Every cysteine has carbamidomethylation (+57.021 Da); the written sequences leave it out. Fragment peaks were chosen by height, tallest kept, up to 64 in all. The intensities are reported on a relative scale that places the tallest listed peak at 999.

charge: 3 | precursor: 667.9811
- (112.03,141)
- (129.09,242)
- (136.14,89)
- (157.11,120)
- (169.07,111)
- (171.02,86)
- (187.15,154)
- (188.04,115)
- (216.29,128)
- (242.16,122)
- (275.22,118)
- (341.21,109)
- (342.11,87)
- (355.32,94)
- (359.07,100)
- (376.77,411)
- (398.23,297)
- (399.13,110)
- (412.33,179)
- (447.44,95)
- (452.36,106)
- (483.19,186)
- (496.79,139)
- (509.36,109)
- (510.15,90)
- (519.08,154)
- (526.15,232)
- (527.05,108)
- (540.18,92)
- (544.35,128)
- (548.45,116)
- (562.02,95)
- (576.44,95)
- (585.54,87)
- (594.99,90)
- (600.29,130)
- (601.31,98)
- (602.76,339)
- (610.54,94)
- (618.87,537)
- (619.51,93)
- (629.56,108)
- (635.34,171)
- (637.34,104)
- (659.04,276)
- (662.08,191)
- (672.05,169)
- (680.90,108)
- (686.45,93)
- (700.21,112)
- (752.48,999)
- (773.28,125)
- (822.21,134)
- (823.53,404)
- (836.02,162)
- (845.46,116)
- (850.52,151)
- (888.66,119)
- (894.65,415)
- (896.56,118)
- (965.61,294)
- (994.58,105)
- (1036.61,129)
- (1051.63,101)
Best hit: QSSGPSSS(+79.97)PAAAAAPEKPGPK (95%)
Modified residues: phosphorylation on S8
Chemical formula: C81H133N24O33P
Theoretical neutral mass: 2000.9204 Da
Precursor mass error: +0.5 ppm
Protein: CAP-Gly domain-containing linker protein 2 (CLIP2, Q9UDT6)
Residues: 47-67
Measured neutral mass: 2000.921 Da
Peak assignments:
752.48  y7
894.65  y9
376.77  y7²⁺
823.53  y8
602.76  y13²⁺
398.23  y4
965.61  y10
662.08  precursor-H2O³⁺
412.33  y8²⁺
635.34  precursor-H3PO4³⁺
850.52  y18²⁺
822.21  y17²⁺
1036.61  y11
216.29  b2
544.35  b6
888.66  y20-H3PO4²⁺
275.22  a3
399.13  y4 13C
509.36  y5-NH3
680.90  y15-H3PO4²⁺
686.45  y14²⁺

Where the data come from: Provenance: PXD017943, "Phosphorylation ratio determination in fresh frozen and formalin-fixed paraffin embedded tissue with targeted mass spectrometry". Taxon: Homo sapiens. Experimental condition: material: fresh frozen brain tissue; clinical group: glioblastoma multiforme. The instrument used was Orbitrap Fusion Lumos. MS2 resolution: low (0.5 m/z tolerance).